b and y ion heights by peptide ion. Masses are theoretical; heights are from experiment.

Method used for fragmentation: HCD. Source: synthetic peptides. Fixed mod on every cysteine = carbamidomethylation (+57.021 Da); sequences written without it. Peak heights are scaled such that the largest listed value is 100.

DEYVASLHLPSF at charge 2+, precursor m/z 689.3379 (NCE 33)
166.086/9 <y1>
245.077/100 <b2>
253.118/5 <y2>
350.171/21 <y3>
408.140/50 <b3>
436.237/1 <y8^2>
458.214/1 <b8^2>
463.255/8 <y4>
485.771/1 <y9^2>
507.209/6 <b4>
567.303/1 <y10^2>
578.246/1 <b5>
600.314/5 <y5>
665.278/1 <b6>
713.398/2 <y6>
778.362/1 <b7>
800.430/5 <y7>
871.467/13 <y8>
915.421/3 <b8>
970.536/5 <y9>
1028.505/2 <b9>
1133.599/2 <y10>
1212.589/1 <b11>

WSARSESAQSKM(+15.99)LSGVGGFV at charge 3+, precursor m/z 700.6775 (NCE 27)
118.086/17 <y1>
265.155/35 <y2>
274.119/2 <b2>
322.176/3 <y3>
379.198/11 <y4>
478.266/2 <y5>
501.257/2 <b4>
502.233/4 <b9^2>
535.287/2 <y6>
545.749/3 <b10^2>
588.289/4 <b5>
609.797/1 <b11^2>
622.320/3 <y7>
683.314/4 <b12^2>
717.331/8 <b6>
739.856/9 <b13^2>
783.372/10 <b14^2>
804.363/7 <b7>
811.883/20 <b15^2>
861.417/32 <b16^2>
875.401/13 <b8>
878.438/2 <y17^2>
889.928/12 <b17^2>
918.439/100 <b18^2>
957.473/2 <y19^2>
991.973/24 <b19^2>
1003.459/17 <b9>
1090.491/9 <b10>
1097.566/3 <y11>
1218.586/2 <b11>

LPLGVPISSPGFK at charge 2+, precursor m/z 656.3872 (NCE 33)
147.113/6 <y1>
211.144/29 <b2>
294.181/2 <y2>
324.228/4 <b3>
381.250/17 <b4>
416.732/7 <y8^2>
448.255/22 <y4>
480.318/16 <b5>
535.287/5 <y5>
599.845/11 <y12^2>
622.320/10 <y6>
735.404/3 <y7>
832.456/100 <y8>
931.525/6 <y9>
988.546/17 <y10>
1101.630/11 <y11>
1198.683/2 <y12>